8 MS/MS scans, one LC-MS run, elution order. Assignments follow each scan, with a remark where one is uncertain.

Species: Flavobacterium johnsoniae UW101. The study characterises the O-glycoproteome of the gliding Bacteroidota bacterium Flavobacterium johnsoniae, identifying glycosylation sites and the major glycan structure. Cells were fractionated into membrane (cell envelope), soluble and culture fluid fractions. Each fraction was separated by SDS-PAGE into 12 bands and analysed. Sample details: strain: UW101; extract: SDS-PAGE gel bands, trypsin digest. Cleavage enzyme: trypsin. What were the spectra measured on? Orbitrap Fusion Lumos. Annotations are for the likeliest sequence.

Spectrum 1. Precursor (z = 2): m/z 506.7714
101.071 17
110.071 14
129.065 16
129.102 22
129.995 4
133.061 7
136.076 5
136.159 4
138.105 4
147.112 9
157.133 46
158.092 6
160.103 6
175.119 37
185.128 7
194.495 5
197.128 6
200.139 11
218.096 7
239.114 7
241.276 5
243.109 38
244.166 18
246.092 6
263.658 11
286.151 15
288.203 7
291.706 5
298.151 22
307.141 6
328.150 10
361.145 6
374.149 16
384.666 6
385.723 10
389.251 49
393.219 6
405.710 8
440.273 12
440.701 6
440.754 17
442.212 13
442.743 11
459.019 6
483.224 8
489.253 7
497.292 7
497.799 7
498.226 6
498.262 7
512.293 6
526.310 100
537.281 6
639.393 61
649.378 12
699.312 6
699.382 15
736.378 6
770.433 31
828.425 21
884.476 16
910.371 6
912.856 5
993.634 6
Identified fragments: 526.310 = y(4), 639.393 = y(5), 389.251 = y(3), 243.109 = b(3), 175.119 = y(1), 770.433 = y(6), 101.071 = a(2), 129.065 = b(2), 884.476 = y(7), 374.149 = b(4), 110.071 = H immonium, 442.743 = y(7)++, 263.658 = y(4)++, 385.723 = y(6)++, 288.203 = y(2), 498.262 = prec-NH3++, 218.096 = int NM-CO, 239.114 = int HT, 246.092 = int NM, 158.092 = y(1)-NH3
Candidate sequences:
1. GANMIHTIR - very strong
Modified residues: none | Neutral mass: 1011.528 Da

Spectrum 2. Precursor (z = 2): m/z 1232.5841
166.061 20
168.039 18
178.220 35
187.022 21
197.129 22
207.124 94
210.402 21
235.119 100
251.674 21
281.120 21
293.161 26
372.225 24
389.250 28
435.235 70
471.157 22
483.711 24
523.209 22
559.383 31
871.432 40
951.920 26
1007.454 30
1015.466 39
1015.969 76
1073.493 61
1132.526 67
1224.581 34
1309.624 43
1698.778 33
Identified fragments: 1015.969 = y(18)++ 13C, 435.235 = b(4), 1132.526 = y(20)++, 1073.493 = y(9), 1309.624 = y(11), 871.432 = y(7), 1015.466 = y(18)++, 1698.778 = y(15), 389.250 = y(3), 372.225 = y(3)-NH3
Candidate sequences:
1. SLPHPAYSSNTHVSDMSTYNKK - strong
Modified residues: none | Neutral mass: 2463.154 Da

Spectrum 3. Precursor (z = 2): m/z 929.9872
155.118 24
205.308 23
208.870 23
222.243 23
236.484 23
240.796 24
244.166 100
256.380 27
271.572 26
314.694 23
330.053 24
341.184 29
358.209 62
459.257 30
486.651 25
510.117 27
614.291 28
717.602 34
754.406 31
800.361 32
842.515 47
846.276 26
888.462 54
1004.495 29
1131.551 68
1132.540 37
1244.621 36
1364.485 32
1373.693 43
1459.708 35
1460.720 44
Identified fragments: 244.166 = y(2), 1131.551 = y(10), 358.209 = y(3), 888.462 = y(8), 1244.621 = y(11), 459.257 = y(4), 341.184 = y(3)-NH3
Candidate sequences:
1. KTVASQIENGC(cam)VLTNPK - strong
Modified residues: carbamidomethylation on C11 | Neutral mass: 1857.960 Da

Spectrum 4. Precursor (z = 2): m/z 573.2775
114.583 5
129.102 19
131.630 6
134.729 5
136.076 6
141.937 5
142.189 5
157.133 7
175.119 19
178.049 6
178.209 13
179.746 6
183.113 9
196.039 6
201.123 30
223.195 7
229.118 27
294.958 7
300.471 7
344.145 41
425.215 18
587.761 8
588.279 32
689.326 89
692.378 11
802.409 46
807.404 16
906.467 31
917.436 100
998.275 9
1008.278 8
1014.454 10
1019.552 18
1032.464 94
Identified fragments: 917.436 = y(7), 1032.464 = y(8), 689.326 = y(5), 802.409 = y(6), 344.145 = b(3), 588.279 = y(4), 201.123 = a(2), 229.118 = b(2), 175.119 = y(1), 425.215 = y(3), 1014.454 = y(8)-H2O, 136.076 = Y immonium
Candidate sequences:
1. IDDLTYSYR - very strong
Modified residues: none | Neutral mass: 1144.540 Da

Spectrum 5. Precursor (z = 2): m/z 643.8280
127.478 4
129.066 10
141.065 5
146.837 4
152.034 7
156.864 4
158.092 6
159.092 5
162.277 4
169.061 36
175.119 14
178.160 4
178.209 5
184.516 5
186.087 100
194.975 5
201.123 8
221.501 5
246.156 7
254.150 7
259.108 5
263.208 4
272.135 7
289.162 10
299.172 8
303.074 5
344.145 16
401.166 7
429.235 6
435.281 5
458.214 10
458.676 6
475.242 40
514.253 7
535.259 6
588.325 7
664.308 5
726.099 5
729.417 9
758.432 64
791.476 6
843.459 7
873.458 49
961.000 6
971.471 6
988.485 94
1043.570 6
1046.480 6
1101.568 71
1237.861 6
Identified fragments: 186.087 = b(2), 988.485 = y(8), 1101.568 = y(9), 758.432 = y(6), 873.458 = y(7), 475.242 = y(3), 169.061 = b(2)-NH3, 344.145 = int IDD, 175.119 = y(1), 289.162 = y(2), 458.214 = y(3)-NH3, 299.172 = b(3), 588.325 = y(4), 401.166 = int DDIG, 272.135 = y(2)-NH3, 158.092 = a(2), 159.092 = W immonium
Candidate sequences:
1. GQIDDIGIWNR - very strong
Modified residues: none | Neutral mass: 1285.641 Da

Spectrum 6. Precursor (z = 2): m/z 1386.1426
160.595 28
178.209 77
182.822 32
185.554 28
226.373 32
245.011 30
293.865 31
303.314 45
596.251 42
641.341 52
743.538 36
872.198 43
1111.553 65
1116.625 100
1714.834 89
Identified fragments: 1714.834 = y(15), 1111.553 = y(10), 641.341 = y(5)
Candidate sequences:
1. M(ox)LPFAGYNM(ox)PITYEGVNAEHETVR - weak
Neutral mass: 2770.271 Da

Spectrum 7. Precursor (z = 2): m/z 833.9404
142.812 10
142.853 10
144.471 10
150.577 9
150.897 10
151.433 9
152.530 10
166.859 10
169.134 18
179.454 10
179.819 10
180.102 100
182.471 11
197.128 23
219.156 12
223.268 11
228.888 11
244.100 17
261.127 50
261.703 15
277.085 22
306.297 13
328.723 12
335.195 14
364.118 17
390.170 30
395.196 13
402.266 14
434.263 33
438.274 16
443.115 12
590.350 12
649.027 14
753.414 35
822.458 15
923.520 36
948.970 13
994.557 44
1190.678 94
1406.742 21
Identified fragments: 1190.678 = y(12), 261.127 = b(2), 994.557 = y(10), 923.520 = y(9), 753.414 = y(7), 434.263 = y(4), 390.170 = b(3), 197.128 = b(2)-CH4SO, 277.085 = int M(ox)E, 1406.742 = y(14), 364.118 = int M(ox)ES, 438.274 = int PVAGI, 335.195 = y(3), 590.350 = y(6)
Candidate sequences:
1. IM(ox)ESPVAGIYGVVTSK - very strong
Modified residues: oxidation on M2 | Neutral mass: 1665.866 Da

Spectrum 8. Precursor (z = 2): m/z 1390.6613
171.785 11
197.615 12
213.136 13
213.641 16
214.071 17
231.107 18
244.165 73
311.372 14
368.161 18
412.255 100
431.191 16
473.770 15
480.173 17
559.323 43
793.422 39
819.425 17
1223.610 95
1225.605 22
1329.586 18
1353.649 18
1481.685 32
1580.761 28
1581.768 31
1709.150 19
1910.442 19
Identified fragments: 412.255 = y(4), 1223.610 = y(11), 244.165 = y(2), 559.323 = y(5), 793.422 = y(7), 1481.685 = y(13), 1581.768 = y(14) 13C, 1580.761 = y(14), 431.191 = int EPFG
Candidate sequences:
1. DLPLGPDNTNYVEEPFGESFFPAPK - strong
Modified residues: none | Neutral mass: 2779.308 Da